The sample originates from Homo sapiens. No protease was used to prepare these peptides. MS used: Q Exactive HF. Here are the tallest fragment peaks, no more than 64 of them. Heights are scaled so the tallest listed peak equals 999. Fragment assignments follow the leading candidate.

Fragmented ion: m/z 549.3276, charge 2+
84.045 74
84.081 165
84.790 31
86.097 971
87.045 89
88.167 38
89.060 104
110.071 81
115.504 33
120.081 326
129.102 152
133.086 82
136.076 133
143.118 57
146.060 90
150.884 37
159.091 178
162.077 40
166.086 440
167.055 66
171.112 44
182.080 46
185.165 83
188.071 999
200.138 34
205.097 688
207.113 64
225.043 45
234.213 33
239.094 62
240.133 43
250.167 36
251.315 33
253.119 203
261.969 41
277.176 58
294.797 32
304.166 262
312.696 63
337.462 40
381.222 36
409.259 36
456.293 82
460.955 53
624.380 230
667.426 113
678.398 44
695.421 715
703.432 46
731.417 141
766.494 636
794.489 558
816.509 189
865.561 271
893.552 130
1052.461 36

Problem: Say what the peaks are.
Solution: {"y(1) +W": 205.097, "y(2) +V": 304.166, "b(4)": 456.293, "b(5)^2 +P": 277.176, "b(6) +A": 624.380, "b(6)^2": 312.696, "b(7) +A": 695.421, "b(8) +V": 794.489, "b(9) +V": 893.552, "b(7)-NH3": 678.398, "a(7)": 667.426, "a(8)": 766.494, "a(9)": 865.561, "int. AV-CO": 143.118, "int. AV": 171.112, "int. PAA": 240.133, "imm(L/I)": 86.097, "imm(W)": 159.091}

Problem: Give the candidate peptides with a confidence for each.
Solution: {"RSLVPAAVVW": "99%"}

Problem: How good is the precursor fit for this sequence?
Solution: The m/z should be 549.3269 in theory, so the error is +1.2 ppm.

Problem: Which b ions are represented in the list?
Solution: b4, b5, b6, b7, b8 and b9.

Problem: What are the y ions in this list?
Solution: y1 and y2.

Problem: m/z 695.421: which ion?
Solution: Assignment for m/z 695.421: b(7), i.e. the first 7 residues (RSLVPAA), charge 1+.